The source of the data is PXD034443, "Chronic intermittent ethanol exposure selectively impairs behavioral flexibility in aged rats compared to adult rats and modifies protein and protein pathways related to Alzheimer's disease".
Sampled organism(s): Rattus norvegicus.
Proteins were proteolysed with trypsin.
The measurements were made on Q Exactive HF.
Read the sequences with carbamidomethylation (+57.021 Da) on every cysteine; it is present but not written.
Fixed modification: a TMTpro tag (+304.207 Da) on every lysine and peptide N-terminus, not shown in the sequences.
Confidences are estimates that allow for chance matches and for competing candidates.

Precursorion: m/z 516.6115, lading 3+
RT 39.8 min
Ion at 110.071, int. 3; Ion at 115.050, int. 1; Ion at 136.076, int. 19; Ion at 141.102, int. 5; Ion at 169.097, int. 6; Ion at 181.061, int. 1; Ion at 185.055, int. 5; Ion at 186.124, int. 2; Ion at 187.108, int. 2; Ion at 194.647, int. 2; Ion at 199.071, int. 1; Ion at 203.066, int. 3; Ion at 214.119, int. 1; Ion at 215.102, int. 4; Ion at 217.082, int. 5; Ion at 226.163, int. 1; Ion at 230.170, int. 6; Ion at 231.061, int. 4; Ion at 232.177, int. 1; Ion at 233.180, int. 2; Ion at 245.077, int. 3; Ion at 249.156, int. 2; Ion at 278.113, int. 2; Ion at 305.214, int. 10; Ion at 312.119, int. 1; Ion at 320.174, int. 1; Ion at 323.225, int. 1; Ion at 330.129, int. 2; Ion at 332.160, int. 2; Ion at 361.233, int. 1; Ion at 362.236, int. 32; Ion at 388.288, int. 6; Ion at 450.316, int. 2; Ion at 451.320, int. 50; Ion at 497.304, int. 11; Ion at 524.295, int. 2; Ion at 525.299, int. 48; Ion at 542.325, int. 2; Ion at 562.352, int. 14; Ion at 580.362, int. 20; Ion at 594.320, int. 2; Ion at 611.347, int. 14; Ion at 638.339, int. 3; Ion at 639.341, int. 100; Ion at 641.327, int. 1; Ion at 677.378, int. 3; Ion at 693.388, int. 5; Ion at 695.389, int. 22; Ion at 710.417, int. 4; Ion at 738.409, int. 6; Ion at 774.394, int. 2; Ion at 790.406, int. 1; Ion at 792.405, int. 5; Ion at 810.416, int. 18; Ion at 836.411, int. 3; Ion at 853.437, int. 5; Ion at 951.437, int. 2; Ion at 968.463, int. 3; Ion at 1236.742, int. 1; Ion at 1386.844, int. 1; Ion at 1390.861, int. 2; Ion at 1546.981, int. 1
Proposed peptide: GYNVN(+0.98)DEK
Match probability: 0.99
Modifications: deamidation on N5
Elemental formula: C55[13C]14H108N12[15N]4O23
Mass error: +0.2 ppm
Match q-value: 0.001
Taxon: Rattus norvegicus
Order not fixed by the main ion series: none
Ion assignments:
y1	451.320
y1++	226.163
y2	580.362
y3	695.389
y4	810.416
b1	362.236
b2	525.299
b3	639.341
b4	738.409
b5	853.437
b6	968.463
y2-H2O	562.352
y3-H2O	677.378
y4-H2O	792.405
b5-NH3	836.411
b6-NH3	951.437
a2	497.304
a3	611.347
a4	710.417
NV-CO internal	186.124
VN(+0.98)-CO internal	187.108
N(+0.98)D-CO internal	203.066
NV internal	214.119
VN(+0.98) internal	215.102
DE-CO internal	217.082
N(+0.98)D internal	231.061
DE internal	245.077
YN internal	278.113
VN(+0.98)D internal	330.129
imm. Y	136.076
whole tag	305.214